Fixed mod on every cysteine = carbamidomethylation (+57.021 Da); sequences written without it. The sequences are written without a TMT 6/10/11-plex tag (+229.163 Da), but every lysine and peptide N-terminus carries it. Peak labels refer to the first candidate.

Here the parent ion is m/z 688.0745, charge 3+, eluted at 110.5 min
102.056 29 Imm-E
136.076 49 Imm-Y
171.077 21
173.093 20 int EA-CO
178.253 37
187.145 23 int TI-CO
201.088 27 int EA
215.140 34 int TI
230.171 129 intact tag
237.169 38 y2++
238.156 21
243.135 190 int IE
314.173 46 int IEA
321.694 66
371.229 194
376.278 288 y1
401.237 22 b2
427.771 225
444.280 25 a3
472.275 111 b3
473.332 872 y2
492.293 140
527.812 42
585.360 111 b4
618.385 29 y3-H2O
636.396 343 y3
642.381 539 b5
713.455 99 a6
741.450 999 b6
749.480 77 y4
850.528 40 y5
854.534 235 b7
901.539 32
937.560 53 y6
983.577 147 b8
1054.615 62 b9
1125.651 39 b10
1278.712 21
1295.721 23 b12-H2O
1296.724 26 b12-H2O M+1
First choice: NGALGVIEAASTIYPK - very high
PTMs: only the fixed ones
Calculated monoisotopic mass: 2061.1876 Da
Precursor mass error: +6.8 ppm
Organism: Desulfitobacterium hafniense
Precursor neutral mass: 2061.202 Da
Residues whose order the peaks leave open: N1-G2

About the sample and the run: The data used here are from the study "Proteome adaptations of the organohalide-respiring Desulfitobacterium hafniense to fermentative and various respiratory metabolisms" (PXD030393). The sample is from Desulfitobacterium hafniense DCB-2. enzyme=trypsin. Precursors were fragmented using HCD; instrument: Orbitrap Fusion Lumos.